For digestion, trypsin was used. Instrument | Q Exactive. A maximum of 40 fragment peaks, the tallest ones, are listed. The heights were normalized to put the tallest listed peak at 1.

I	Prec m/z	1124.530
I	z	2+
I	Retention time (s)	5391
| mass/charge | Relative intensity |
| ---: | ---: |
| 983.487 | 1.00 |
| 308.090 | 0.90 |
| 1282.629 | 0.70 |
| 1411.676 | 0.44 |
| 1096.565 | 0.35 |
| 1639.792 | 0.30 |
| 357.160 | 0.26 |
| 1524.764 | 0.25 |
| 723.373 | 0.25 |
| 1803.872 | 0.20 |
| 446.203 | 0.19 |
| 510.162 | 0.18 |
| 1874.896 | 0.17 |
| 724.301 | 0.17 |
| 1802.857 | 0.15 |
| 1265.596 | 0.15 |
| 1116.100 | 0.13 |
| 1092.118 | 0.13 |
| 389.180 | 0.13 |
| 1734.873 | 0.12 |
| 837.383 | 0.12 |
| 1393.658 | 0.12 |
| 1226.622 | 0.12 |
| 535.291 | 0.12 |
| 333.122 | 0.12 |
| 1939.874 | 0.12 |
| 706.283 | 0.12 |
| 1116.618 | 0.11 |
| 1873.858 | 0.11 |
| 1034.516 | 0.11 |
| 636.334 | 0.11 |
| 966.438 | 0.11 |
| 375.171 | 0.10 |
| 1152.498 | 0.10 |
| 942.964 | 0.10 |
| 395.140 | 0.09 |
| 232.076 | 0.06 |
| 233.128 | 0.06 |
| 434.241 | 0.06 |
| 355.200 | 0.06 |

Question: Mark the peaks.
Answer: 232.076 internal C[Carbamidomethyl]A | 333.122 internal TC[Carbamidomethyl]A | 357.160 b3-H2O | 375.171 b3 | 395.140 internal C[Carbamidomethyl]AY | 434.241 y3 | 446.203 b4 | 535.291 y4 | 636.334 y5 | 706.283 b6-H2O | 723.373 y6 | 724.301 b6 | 837.383 b7 | 966.438 b8 | 983.487 y8 | 1096.565 y9 | 1152.498 b10 | 1282.629 y11 | 1393.658 y12-H2O | 1411.676 y12 | 1524.764 y13 | 1639.792 y14 | 1802.857 y15 | 1803.872 y15 iso1

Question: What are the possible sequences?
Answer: LTC[Carbamidomethyl]AYDLEGELPYSTTWTK 99%